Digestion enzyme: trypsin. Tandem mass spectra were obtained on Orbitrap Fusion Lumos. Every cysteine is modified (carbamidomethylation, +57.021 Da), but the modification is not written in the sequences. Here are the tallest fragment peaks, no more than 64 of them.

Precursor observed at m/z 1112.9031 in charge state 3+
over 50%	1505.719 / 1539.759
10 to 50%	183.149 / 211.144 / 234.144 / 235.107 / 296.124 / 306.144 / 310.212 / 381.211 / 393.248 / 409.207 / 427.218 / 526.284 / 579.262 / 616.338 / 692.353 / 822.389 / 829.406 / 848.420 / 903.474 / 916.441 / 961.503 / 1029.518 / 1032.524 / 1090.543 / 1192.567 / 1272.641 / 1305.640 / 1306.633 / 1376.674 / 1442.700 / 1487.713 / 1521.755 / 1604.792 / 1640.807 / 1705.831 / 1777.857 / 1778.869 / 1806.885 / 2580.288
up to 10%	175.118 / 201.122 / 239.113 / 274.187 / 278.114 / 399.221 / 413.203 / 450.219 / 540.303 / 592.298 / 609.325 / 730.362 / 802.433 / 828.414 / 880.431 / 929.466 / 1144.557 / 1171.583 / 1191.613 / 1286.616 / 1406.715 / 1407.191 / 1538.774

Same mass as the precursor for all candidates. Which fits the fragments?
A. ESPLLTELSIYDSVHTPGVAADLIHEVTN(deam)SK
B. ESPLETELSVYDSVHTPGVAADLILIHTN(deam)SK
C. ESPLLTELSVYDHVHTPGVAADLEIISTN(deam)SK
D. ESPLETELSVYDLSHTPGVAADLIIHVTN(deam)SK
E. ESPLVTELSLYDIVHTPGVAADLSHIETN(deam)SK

Select E (ESPLVTELSLYDIVHTPGVAADLSHIETN(deam)SK). Count of matched b and y ions: 4 for A, 3 for B, 5 for C, 3 for D and 15 for E.

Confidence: high, 98%
What each peak is: 234.144 -> y(2) | 450.219 -> y(4) | 579.262 -> y(5) | 692.353 -> y(6) | 829.406 -> y(7) | 916.441 -> y(8) | 1029.518 -> y(9) | 1144.557 -> y(10) | 1286.616 -> y(12) | 1442.700 -> y(14) | 1539.759 -> y(15) | 1640.807 -> y(16) | 1777.857 -> y(17) | 427.218 -> b(4) | 526.284 -> b(5) | 1521.755 -> y(15)-H2O | 880.431 -> y(17)-H2O 2+ | 296.124 -> b(3)-H2O | 409.207 -> b(4)-H2O | 609.325 -> b(6)-H2O | 399.221 -> a(4) | 310.212 -> int PLV | 540.303 -> int PLVTE | 1778.869 -> y(17) isotope